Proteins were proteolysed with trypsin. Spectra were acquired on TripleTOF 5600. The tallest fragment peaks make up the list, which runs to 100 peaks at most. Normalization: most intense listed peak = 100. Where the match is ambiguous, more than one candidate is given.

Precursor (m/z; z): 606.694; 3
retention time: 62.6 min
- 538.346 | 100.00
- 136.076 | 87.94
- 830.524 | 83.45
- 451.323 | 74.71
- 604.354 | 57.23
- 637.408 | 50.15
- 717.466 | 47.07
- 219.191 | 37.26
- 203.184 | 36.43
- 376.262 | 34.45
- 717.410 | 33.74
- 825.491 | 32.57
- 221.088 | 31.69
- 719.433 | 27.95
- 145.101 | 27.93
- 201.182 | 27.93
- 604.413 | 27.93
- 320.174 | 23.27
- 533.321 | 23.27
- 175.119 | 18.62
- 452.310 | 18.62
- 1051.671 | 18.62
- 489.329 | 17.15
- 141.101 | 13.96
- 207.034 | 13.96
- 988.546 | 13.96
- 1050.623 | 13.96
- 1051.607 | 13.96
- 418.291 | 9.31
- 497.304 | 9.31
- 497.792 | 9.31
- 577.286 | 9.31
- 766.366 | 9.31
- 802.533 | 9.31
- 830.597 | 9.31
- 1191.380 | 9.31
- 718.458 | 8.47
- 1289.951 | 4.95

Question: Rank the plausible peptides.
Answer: {"[iTRAQ8plex]-ALDLLYGMVSK[iTRAQ8plex]": "99%"}

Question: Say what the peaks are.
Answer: 538.346 y2+, 136.076 immonium Y, 830.524 b5+, 451.323 y1+, 604.354 b3+, 637.408 y3+, 825.491 y5+, 489.329 b2+, 988.546 y6+, 1050.623 b7+, 802.533 a5+

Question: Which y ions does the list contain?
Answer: y1, y2, y3, y5 and y6.

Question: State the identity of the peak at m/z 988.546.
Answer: The annotation at m/z 988.546 is y6+, which stands for the last 6 residues (YGMVSK), charge 1+.

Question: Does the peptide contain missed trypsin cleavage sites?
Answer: Zero missed sites.

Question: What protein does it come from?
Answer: AP-3 complex subunit delta-1 (AP3D1, O14617), residues 360 to 370.